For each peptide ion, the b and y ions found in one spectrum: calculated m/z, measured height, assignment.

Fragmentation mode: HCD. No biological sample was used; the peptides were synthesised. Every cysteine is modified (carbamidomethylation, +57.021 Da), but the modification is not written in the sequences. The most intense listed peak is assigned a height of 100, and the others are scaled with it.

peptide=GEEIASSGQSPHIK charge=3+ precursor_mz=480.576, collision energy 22
147.113:10 y1 | 187.071:66 b2 | 260.197:10 y2 | 316.114:41 b3 | 383.714:9 y7 2+
427.230:21 y8 2+ | 429.198:56 b4 | 470.746:51 y9 2+ | 494.309:18 y4 | 506.265:100 y10 2+
562.807:51 y11 2+ | 581.341:18 y5 | 627.328:76 y12 2+ | 709.399:8 y6 | 766.421:16 y7
853.453:12 y8 | 940.485:19 y9 | 1011.522:13 y10

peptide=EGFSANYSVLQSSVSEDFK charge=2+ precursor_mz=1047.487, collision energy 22
147.113:7 y1 | 294.181:14 y2 | 409.208:13 y3 | 421.172:4 b4 | 492.209:9 b5
538.251:9 y4 | 606.252:8 b6 | 625.283:48 y5 | 724.351:10 y6 | 769.315:15 b7
811.383:20 y7 | 856.347:5 b8 | 880.921:13 y16 2+ | 898.415:55 y8 | 954.455:7 y17 2+
955.416:16 b9 | 982.965:3 y18 2+ | 1026.474:45 y9 | 1068.500:14 b10 | 1139.558:100 y10
1196.558:17 b11 | 1238.626:29 y11 | 1283.590:6 b12 | 1325.658:80 y12 | 1370.622:4 b13
1469.691:8 b14 | 1488.722:37 y13 | 1602.765:31 y14 | 1673.802:9 y15 | 1760.834:6 y16
1800.792:5 b17

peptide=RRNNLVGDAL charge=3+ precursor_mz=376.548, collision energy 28
132.102:12 y1 | 203.139:1 y2 | 271.151:2 b4 2+ | 327.693:3 b5 2+ | 377.228:5 b6 2+
405.738:3 b7 2+ | 427.252:7 b3 | 463.252:100 b8 2+ | 498.770:11 b9 2+

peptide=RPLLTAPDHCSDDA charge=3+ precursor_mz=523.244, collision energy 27
205.082:13 y2 | 254.161:3 b2 | 291.192:3 b5 2+ | 320.109:1 y3 | 326.711:3 b6 2+
367.245:7 b3 | 407.141:1 y4 | 458.659:16 y8 2+ | 480.329:13 b4 | 494.177:1 y9 2+
501.280:4 b9 2+ | 567.172:1 y5 | 581.295:7 b10 2+ | 581.377:19 b5 | 624.811:4 b11 2+
652.414:28 b6 | 682.325:37 b12 2+ | 704.230:2 y6 | 739.838:100 b13 2+ | 819.257:1 y7
864.494:5 b8 | 916.310:17 y8 | 987.347:2 y9 | 1001.553:4 b9 | 1088.395:1 y10